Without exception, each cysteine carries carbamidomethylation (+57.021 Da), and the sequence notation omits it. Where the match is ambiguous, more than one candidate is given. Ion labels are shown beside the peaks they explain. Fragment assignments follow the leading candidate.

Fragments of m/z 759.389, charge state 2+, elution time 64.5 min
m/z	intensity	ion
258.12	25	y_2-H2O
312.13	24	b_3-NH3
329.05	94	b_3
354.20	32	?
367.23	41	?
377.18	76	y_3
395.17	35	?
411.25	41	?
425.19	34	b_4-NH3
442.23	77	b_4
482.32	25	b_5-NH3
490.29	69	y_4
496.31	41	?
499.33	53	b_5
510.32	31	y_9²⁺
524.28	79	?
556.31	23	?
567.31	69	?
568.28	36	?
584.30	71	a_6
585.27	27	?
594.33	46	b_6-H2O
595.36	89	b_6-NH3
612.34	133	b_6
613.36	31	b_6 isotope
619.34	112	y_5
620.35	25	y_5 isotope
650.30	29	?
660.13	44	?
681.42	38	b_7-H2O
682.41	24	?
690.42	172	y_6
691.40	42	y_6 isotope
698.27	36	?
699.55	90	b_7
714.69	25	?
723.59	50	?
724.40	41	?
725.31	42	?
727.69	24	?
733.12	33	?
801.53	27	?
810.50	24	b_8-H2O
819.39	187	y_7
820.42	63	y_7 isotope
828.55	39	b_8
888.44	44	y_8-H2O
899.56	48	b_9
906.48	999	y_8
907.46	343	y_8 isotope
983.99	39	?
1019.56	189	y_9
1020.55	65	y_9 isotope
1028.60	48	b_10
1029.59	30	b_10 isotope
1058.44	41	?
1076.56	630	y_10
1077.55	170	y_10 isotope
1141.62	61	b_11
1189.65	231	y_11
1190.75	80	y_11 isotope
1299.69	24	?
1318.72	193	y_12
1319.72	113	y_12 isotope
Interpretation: AQELGISEAELTEK (near certain, 99%)
Matched intensity: 84%
Bond coverage: 10 of 13
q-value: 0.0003
Species: Mesomycoplasma hyopneumoniae
Neutral mass: 1516.763 Da
Residues whose order the peaks leave open: A1-Q2, T12-K14

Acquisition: Species in the dataset: Mesomycoplasma hyopneumoniae 232 and Mycoplasma feriruminatoris. Experimental condition: strain: 232; material: cells; medium: Hayflick medium without glucose with 0.5% sodium pyruvate; time: 48 h growth. The digesting enzyme was trypsin. The measurements used LTQ Orbitrap Velos as the mass spectrometer and CID for fragmentation. MS2 resolution: low (0.5 m/z tolerance).